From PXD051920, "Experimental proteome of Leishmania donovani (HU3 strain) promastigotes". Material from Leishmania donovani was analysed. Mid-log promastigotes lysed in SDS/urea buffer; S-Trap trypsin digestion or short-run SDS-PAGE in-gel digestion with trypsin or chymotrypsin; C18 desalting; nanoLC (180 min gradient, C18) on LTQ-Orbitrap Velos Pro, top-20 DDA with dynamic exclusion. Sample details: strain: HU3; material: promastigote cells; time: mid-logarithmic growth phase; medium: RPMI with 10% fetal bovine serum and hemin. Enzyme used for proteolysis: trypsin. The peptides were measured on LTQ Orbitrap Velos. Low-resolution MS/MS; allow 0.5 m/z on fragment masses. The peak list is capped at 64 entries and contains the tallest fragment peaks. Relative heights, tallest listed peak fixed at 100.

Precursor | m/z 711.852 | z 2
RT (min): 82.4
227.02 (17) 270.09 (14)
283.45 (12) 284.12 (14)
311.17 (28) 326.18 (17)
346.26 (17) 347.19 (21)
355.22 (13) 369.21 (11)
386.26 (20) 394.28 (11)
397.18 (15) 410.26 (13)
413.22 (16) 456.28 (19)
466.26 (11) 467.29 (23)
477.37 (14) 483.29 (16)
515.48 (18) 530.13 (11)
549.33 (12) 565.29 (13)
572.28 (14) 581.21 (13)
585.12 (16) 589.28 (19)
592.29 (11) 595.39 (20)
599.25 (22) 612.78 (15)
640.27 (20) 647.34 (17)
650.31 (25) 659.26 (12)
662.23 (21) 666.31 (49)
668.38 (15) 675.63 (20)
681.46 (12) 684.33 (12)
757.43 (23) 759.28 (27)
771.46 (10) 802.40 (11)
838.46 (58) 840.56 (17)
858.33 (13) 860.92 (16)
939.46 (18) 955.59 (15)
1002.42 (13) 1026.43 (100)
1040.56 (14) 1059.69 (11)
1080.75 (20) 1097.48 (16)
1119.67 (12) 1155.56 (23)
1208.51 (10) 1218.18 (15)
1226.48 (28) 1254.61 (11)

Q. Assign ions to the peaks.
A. 595.39 = y5 | 666.31 = y6 | 838.46 = y8 | 939.46 = y9 | 1040.56 = y10 | 1097.48 = y11 | 549.33 = y11++ | 1226.48 = y12 | 326.18 = b3 | 585.12 = b6 | 757.43 = b8 | 1002.42 = b11 | 466.26 = b5-H2O | 355.22 = a4 | 456.28 = a5

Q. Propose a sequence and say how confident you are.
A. VPEGTTGDASSVFR, confident, 99%

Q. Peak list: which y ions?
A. y5, y6, y8, y9, y10, y11 and y12.